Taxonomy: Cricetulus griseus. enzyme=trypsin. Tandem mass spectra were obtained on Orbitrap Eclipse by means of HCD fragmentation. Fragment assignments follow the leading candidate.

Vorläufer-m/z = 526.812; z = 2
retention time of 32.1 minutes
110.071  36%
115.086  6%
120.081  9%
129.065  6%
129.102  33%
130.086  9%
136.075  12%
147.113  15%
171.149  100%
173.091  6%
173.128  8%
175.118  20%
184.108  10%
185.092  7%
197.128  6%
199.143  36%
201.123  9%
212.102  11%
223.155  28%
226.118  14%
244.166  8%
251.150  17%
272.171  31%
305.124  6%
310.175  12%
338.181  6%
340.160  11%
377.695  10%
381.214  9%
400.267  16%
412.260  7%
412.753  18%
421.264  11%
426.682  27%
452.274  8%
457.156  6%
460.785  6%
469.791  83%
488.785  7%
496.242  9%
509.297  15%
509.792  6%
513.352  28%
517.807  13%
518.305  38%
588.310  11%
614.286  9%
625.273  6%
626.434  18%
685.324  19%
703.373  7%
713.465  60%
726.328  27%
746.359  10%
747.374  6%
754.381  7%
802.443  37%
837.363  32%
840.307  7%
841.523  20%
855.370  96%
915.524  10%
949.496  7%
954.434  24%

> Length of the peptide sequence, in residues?
Residues: 9.

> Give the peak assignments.
175.118 = y1 | 272.171 = y2 | 400.267 = y3 | 513.352 = y4 | 626.434 = y5 | 713.465 = y6 | 841.523 = y7 | 421.264 = y7²⁺ | 469.791 = y8²⁺ | 212.102 = b2 | 340.160 = b3 | 412.260 = y7-H2O²⁺ | 412.753 = y7-NH3²⁺ | 460.785 = y8-H2O²⁺ | 184.108 = a2 | 517.807 = prec-H2O²⁺ | 518.305 = prec-NH3²⁺

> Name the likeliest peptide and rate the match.
NPQSILKPR
Match confidence: firm
Probably co-isolated: VVETEDAYK, charge 2, m/z 527.26; its peaks: 147.113 = y1 | 199.143 = b2 | 310.175 = y2 | 381.214 = y3 | 496.242 = y4 | 726.328 = y6 | 855.370 = y7 | 954.434 = y8